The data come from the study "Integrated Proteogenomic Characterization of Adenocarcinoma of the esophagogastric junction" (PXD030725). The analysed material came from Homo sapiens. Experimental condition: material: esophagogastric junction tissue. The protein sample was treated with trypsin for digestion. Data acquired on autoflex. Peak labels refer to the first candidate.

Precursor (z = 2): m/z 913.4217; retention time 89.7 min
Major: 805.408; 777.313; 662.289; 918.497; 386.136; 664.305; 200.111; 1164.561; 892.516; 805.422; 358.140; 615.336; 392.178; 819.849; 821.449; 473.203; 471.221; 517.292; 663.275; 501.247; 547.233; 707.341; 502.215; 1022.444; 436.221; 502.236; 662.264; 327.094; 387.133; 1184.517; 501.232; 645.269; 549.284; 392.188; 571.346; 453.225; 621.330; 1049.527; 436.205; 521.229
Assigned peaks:
436.221 y4
805.422 y8
918.497 y9
1049.527 y10
1164.561 y11
386.136 b3
662.289 b5
777.313 b6
358.140 a3
392.178 internal IYD
Best match: C(+39.99)LEIYDMIGQAISSSR
Conf.: uncertain, 40%
Competing matches: n/a